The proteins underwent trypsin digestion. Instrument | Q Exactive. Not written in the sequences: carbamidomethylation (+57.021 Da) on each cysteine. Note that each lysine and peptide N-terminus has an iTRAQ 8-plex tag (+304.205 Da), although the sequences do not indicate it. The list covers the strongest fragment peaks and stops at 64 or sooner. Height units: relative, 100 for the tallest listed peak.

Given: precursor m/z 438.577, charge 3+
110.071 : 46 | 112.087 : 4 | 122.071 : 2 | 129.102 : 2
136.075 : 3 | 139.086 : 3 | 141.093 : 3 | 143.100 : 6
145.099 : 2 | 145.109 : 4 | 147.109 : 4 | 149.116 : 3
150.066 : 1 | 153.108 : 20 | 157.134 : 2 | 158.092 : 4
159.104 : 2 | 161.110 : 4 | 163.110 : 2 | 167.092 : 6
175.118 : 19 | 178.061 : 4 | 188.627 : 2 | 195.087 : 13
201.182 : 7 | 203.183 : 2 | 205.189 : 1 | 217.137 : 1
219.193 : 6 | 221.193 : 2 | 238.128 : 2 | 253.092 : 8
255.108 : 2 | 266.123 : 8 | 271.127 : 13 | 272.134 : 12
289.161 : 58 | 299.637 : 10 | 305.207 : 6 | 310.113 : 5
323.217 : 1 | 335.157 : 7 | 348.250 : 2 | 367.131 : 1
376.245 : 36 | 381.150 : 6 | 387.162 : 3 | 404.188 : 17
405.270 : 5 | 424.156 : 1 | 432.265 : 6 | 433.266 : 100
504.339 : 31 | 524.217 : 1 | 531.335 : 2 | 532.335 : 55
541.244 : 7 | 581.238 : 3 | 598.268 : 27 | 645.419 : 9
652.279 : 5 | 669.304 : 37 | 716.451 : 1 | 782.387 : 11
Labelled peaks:
mz,ion
175.118,y(1)
289.161,y(2)
404.188,y(3)
541.244,y(4)
271.127,y(4)(2+)
598.268,y(5)
299.637,y(5)(2+)
669.304,y(6)
335.157,y(6)(2+)
782.387,y(7)
376.245,b(1)
433.266,b(2)
532.335,b(3)
645.419,b(4)
716.451,b(5)
158.092,y(1)-NH3
272.134,y(2)-NH3
387.162,y(3)-NH3
524.217,y(4)-NH3
581.238,y(5)-NH3
652.279,y(6)-NH3
348.250,a(1)
405.270,a(2)
504.339,a(3)
167.092,internal GH-CO
195.087,internal GH
253.092,internal HD
266.123,internal AGH
310.113,internal GHD
381.150,internal AGHD
424.156,internal GHDN
110.071,imm(H)
112.087,imm(R-NH3)
Possible sequences:
- AGVLAGHDNR	0.99
Modified residues: only the fixed ones; Formula: C48[13C]7H92N19[15N]O17; Calculated mass: 1312.7155 Da; Backbone bonds with an ion: 9 of 9; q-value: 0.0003; Observed mass: 1312.709 Da; Stretches of unproven order: none